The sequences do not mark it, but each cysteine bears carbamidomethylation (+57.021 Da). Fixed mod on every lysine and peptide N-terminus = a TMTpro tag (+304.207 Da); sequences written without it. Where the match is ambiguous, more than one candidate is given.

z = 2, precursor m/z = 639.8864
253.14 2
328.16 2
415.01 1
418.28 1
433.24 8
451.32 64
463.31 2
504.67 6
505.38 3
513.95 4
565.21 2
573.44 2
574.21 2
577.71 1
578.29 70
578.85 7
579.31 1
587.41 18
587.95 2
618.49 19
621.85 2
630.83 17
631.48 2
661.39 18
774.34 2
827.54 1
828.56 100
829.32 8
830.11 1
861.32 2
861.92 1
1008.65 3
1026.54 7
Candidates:
* ISLPLPTFS | 99%
PTMs: only the fixed ones
Chemical formula: C55[13C]7H100N10[15N]2O16
Error: +2.1 ppm
Matched intensity: 63%
Bond coverage: 5 of 8
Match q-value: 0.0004
Peptide ends: one end was not made by the enzyme
Matched peaks: 828.56: b5 | 451.32: y4 | 618.49: b3 | 661.39: y6 | 630.83: parent-H2O²⁺ | 433.24: y4-H2O | 1026.54: b7 | 505.38: b2 | 1008.65: b7-H2O | 253.14: y2 | 861.32: y8

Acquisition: Biological source: Mus musculus. Sample conditions: material: retina; mixed conditions: nine mouse strains at 4, 12 and 18 months, both sexes, plus pooled carrier channel. Peptides were produced with trypsin as the protease. Mass spectrometer Orbitrap Eclipse, fragmentation CID. Fragment masses are of low resolution, good to about 0.5 m/z.